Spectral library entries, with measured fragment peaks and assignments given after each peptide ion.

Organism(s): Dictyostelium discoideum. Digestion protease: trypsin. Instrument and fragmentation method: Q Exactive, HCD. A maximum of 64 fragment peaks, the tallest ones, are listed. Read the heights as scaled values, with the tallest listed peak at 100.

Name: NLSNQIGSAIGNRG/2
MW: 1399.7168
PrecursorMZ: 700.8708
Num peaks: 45
101.072 13 imm. Q
101.108 4
110.072 27
120.081 21
129.103 69
130.087 15
136.076 44
147.113 20
155.118 6
183.113 14 int. LS-18
200.140 58 a2
201.124 7 int. LS
202.084 5 int. SN
211.109 4 b2-17
216.097 4 int. GSA
226.085 5
228.135 44 b2
239.095 13
241.092 5
261.160 4
262.140 15
278.115 4
297.157 4 b3-18
315.167 4 b3
330.141 15 int. SNQ
333.177 13
361.121 13
362.133 6
377.185 4
403.204 30 y4
464.220 7
516.291 7 y5
561.277 6
586.159 5
587.327 5 y6
618.289 5
632.292 18
674.357 15 y7
731.382 100 y8
844.463 37 y9
874.415 8
953.484 5
972.530 12 y10
1086.562 20 y11
1173.601 35 y12
Chance of being right: 99%

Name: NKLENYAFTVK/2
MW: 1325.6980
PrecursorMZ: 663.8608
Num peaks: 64
120.081 20 imm. F
129.103 100 y1-18
130.087 21 y1-17
136.076 10 imm. Y
147.113 36 y1
157.134 7
173.129 4
184.109 22
185.129 3
191.118 2
197.166 2
198.124 13
208.109 6
209.093 61
224.177 3
225.136 3 b2-18
226.119 46 b2-17
243.146 34 b2
244.092 3 int. EN
246.182 19 y2
252.171 10
270.181 7
278.114 3 int. NY
302.153 3 int. AFT-18
320.163 3 int. AFT
321.194 8
338.219 12 b3-18
339.202 12 b3-17
347.230 16 y3
349.154 7 int. NYA
356.230 29 b3
357.175 2 int. LEN
407.158 4 int. ENY
460.185 4
468.249 2 b4-17
478.192 4 int. ENYA
485.271 7 b4
494.301 17 y4
527.323 3
565.335 11 y5
591.278 2
606.841 6 y10^2+
607.337 8 y10^2+ M+1
611.827 10
617.340 2
646.339 3
647.331 3
655.351 10 parent-17^2+
719.380 2
728.398 8 y6
729.383 3
833.409 6 b7
842.442 17 y7
953.473 6 y8-18
954.474 6 y8-18 M+1
971.487 34 y8
973.501 2
1039.580 3
1063.522 2 b9-18
1064.524 3 b9-18 M+1
1081.505 2
1082.537 3
1084.355 2
1084.572 41 y9
Chance of being right: 99%

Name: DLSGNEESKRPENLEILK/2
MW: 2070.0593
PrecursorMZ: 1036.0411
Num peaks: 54
147.113 34 y1
201.124 61 a2
227.102 6 int. PE
229.118 32 b2
260.198 45 y2
316.150 8 b3
373.284 36 y3
502.327 7 y4
683.814 8
696.355 7 int. PENLEI
727.842 9
735.846 24
749.373 9
771.379 12
792.393 11
835.908 8
840.909 11 b15-18^2+
841.394 32 b15-17^2+
848.941 11
849.901 78 b15^2+
850.405 91 b15^2+ M+1
878.468 12 y15^2+
884.431 20
892.448 30
897.938 11 b16-17^2+
906.445 76 b16^2+
921.975 25 y16^2+
949.486 11
954.491 33
954.963 9
955.532 30
962.989 24 b17^2+
963.485 40 b17^2+ M+1
971.976 9
972.500 11
978.531 46 y17^2+
979.026 76 y17^2+ M+1
1019.037 11
1019.509 9
1027.033 34 parent-18^2+
1027.531 100 parent-17^2+
1083.547 10
1111.648 9 y9
1116.533 34 b10
1180.650 8
1326.766 9 y11
1342.626 12 b12
1457.669 9
1671.816 11
1698.810 51 b15
1784.908 17
1812.865 27
2071.098 10
2072.064 11
Chance of being right: 99%